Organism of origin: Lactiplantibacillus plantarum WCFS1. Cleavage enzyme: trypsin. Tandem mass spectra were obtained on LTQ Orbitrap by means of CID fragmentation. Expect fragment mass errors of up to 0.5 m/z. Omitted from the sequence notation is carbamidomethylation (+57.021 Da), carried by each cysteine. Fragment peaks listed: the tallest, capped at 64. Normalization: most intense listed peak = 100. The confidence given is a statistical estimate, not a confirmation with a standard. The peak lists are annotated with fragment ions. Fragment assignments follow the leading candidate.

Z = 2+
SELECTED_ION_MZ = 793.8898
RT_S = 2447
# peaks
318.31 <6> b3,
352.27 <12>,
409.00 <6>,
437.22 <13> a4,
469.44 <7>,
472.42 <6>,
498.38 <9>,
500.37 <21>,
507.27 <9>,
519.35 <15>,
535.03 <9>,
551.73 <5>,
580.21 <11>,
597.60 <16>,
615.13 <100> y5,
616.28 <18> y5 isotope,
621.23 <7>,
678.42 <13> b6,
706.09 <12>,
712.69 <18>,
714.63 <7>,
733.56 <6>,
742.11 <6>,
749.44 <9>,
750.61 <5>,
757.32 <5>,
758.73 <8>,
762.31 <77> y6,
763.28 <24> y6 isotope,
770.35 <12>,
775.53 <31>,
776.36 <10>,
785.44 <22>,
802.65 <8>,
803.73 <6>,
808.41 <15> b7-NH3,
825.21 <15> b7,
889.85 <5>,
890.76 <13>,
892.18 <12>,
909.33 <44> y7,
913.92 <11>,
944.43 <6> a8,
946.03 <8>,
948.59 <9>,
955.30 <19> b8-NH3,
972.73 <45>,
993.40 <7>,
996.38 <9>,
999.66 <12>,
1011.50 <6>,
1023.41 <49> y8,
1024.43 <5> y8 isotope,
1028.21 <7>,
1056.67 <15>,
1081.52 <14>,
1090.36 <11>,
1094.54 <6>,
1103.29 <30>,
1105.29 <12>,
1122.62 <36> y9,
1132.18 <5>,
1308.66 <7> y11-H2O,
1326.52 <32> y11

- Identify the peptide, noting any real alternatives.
  #1 LM[Oxidation]GFVNFFPQNEK - 0.99

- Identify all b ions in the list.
  b3, b6 and b7.

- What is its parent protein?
  Oligopeptide ABC transporter, substrate binding protein (oppA, F9UN51), residues 178 to 190.